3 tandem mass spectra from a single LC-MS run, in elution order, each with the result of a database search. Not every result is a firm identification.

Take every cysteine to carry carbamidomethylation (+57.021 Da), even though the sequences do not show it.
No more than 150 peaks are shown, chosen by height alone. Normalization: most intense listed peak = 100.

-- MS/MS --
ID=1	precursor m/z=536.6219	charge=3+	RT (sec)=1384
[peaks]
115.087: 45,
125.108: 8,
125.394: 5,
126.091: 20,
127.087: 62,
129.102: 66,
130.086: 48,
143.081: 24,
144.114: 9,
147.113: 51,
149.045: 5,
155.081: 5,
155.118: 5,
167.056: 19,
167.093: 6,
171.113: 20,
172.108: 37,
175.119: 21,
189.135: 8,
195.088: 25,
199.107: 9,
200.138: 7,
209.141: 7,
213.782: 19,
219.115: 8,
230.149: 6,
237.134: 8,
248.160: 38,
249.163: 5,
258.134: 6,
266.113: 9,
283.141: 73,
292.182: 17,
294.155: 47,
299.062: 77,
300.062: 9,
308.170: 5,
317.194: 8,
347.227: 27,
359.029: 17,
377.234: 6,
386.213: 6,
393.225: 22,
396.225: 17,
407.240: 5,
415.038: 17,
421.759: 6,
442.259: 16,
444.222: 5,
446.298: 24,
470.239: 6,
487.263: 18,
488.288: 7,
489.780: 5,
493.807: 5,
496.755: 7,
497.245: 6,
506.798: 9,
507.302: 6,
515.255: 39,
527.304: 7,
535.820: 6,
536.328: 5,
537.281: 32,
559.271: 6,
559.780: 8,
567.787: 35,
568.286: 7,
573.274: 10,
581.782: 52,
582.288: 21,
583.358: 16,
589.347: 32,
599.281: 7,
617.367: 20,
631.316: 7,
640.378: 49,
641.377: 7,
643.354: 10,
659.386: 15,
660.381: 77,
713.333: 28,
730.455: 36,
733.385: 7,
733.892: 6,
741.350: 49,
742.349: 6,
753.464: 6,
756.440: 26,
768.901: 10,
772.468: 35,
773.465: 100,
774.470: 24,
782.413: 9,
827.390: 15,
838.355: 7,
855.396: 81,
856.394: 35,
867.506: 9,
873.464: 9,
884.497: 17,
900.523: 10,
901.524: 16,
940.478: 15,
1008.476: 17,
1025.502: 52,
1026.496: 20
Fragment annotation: no assignments
Likeliest peptide: no confident match

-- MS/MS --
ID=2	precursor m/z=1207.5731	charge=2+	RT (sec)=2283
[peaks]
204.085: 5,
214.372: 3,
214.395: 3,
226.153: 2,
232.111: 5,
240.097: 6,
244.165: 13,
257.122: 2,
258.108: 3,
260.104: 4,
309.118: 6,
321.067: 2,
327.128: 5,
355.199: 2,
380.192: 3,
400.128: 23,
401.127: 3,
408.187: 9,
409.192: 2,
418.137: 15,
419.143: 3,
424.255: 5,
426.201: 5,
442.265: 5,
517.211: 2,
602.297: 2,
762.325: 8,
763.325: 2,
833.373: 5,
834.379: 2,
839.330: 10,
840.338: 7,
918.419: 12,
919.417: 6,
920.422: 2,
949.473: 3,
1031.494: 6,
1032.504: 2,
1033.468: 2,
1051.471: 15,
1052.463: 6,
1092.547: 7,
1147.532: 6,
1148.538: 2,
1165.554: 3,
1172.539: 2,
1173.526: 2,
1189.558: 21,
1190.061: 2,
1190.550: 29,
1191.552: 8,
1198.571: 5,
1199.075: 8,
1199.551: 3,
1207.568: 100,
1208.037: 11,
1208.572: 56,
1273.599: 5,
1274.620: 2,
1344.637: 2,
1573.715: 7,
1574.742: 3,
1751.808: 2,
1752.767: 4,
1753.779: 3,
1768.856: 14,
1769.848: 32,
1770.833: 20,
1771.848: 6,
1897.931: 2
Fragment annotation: 244.165 y2 +PK, 442.265 y4 +PT, 602.297 y5 +C, 762.325 y6 +C, 918.419 y8 +GV, 1031.494 y9 +L, 1273.599 y11 +NQ, 1344.637 y12 +A, 1573.715 y14 +NN(deam), 1769.848 y16 +PV, 1897.931 y17 +K, 949.473 y17(2+), 258.108 b2 +EQ, 418.137 b3 +C, 517.211 b4 +V, 226.153 y2-H2O, 424.255 y4-H2O, 1751.808 y16-H2O, 240.097 b2-H2O, 400.128 b3-H2O, 1198.571 parent-H2O(2+), 1207.568 parent(2+), 232.111 int CV-CO, 260.104 int CV, 321.067 int CC, 426.201 int PVNN(deam), 419.143 b3+i, 763.325 y6+i, 919.417 y8+i, 920.422 y8+2i, 1032.504 y9+i, 1199.075 parent-H2O(2+)+i
Likeliest peptide: EQCVKPVNN(deam)ANQLGVCCPTPK (prob. 50%) or EQCVKPVN(deam)NANQLGVCCPTPK (prob. 40%)
Localization is not certain.
Source protein: Uncharacterized protein (DPMN_108061, A0A9D4K816) | Location: 133-153

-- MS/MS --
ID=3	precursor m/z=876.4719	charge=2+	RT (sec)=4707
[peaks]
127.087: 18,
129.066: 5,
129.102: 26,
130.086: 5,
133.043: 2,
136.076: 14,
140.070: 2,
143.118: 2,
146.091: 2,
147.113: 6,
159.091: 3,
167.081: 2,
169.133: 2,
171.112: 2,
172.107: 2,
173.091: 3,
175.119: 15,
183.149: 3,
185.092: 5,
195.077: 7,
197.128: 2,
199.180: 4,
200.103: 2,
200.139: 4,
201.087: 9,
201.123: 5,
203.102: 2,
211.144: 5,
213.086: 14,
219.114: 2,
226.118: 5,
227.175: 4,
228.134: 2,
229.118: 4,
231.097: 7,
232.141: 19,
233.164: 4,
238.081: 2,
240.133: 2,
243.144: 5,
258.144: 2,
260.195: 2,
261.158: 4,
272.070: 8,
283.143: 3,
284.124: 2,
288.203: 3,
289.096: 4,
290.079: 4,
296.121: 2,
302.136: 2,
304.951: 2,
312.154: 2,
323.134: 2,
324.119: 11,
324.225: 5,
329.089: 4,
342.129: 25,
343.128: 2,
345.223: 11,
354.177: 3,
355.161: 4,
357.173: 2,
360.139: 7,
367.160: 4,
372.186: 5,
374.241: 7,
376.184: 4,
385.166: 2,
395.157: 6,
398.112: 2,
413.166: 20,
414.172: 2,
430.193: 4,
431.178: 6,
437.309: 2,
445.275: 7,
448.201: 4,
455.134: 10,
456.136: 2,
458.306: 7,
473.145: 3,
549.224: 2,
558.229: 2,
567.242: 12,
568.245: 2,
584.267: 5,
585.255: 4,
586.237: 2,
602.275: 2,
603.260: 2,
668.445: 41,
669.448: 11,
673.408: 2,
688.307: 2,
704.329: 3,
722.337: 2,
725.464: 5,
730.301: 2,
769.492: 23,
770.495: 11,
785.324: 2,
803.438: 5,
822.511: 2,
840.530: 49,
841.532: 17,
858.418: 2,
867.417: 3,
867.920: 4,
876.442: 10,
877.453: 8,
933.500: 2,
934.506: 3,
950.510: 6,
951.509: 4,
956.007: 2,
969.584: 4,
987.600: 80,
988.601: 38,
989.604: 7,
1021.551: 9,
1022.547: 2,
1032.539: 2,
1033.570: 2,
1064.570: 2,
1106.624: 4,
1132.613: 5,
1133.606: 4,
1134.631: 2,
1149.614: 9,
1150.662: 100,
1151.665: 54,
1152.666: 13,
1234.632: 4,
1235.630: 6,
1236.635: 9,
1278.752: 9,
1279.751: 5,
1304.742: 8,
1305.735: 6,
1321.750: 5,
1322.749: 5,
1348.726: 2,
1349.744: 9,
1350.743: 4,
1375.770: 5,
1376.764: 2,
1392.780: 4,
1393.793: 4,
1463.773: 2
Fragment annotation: 175.119 y1 +R, 232.141 y2 +G, 345.223 y3 +L, 458.306 y4 +L, 668.445 y6 +PI, 769.492 y7 +T, 840.530 y8 +A, 987.600 y9 +F, 1150.662 y10 +Y, 1321.750 y11 +K(carb), 231.097 b2 +ET, 360.139 b3 +E, 431.178 b4 +A, 602.275 b5 +K(carb), 822.511 y8-H2O, 969.584 y9-H2O, 1304.742 y11-NH3, 1375.770 y12-NH3, 803.438 y14-NH3(2+), 213.086 b2-H2O, 342.129 b3-H2O, 413.166 b4-H2O, 584.267 b5-H2O, 585.255 b5-NH3, 203.102 a2, 143.118 int LG-CO, 171.112 int LG, 173.091 int AT, 183.149 int PI-CO, 199.180 int IL-CO, 201.087 int EA, 211.144 int PI, 219.114 int FA, 227.175 int IL, 243.144 int AK(carb), 284.124 int TEA-H2O, 302.136 int TEA, 324.225 int PIL, 354.177 int EAK(carb)-H2O, 372.186 int EAK(carb), 437.309 int PILL, 136.076 Imm-Y, 414.172 b4-H2O+i, 669.448 y6+i, 770.495 y7+i, 841.532 y8+i, 988.601 y9+i, 989.604 y9+2i, 1151.665 y10+i, 1152.666 y10+2i, 1305.735 y11-NH3+i, 1322.749 y11+i, 1376.764 y12-NH3+i
Likeliest peptide: ETEAK(carb)YFATPILLGR (prob. 90%)
Monoisotopic mass: 1750.9254 Da | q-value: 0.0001 | Source protein: Malate dehydrogenase (DPMN_015917, A0A9D4S426) | Location: 282-296

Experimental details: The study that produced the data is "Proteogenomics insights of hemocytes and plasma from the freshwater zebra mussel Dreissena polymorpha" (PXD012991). This one is from Dreissena polymorpha. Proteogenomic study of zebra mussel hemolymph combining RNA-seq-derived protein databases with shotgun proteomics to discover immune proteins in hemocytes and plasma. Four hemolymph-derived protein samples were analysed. Protease for the digest: trypsin. Data were collected on Q Exactive.